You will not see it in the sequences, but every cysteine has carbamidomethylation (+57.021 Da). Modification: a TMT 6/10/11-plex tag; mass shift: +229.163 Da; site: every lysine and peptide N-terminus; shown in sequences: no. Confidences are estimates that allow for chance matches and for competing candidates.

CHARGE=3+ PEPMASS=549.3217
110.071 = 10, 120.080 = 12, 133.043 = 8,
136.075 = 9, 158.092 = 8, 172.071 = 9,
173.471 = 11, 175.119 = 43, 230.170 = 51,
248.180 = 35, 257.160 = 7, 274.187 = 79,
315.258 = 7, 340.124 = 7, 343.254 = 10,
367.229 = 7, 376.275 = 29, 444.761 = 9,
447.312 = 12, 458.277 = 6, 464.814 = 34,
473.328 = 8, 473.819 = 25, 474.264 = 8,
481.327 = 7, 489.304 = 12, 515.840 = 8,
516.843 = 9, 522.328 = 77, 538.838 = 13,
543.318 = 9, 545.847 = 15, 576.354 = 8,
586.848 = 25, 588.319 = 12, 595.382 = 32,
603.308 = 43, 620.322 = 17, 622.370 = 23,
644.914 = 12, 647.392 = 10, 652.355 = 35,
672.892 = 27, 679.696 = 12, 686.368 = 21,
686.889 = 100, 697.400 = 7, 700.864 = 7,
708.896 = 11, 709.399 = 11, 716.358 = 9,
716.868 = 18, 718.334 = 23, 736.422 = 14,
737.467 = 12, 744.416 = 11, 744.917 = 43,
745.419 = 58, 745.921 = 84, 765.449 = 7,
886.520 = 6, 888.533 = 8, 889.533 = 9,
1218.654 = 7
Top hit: LLKDN(+0.98)EAEVR (prob. 99%)
PTMs: deamidation on N5 | Molecular formula: C66[13C]8H126N16[15N]2O23 | Monoisotopic mass: 1644.9452 Da | Mass error: -1.2 ppm | Intensity explained: 46% | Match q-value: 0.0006 | Source protein: Phosphatase PP2A regulatory subunit A/Splicing factor 3B subunit 1-like HEAT repeat domain-containing protein (CTHT_0026380, G0S6I9)
Fragment annotation: 175.12 is y1 | 274.19 is y2 | 474.26 is y4 | 603.31 is y5 | 718.33 is y6 | 652.36 is y9^2 | 343.25 is b1 | 464.81 is b4^2 | 522.33 is b5^2 | 586.85 is b6^2 | 622.37 is b7^2 | 686.89 is b8^2 | 736.42 is b9^2 | 158.09 is y1-17 | 257.16 is y2-17 | 315.26 is a1 | 543.32 is prec-18^3 | 588.32 is internal KDN(+0.98) | 230.17 is tag ion

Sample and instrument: Derived from Thermochaetoides thermophila. The sample: strain: CGMCC 3.17990; material: mycelium; medium: CCM medium; time: 3 days growth; temperature: 30, 50 and 55 °C mixed in one TMT set; fraction: 8. The proteins were cleaved with trypsin. Run on Q Exactive Plus, fragmented with HCD.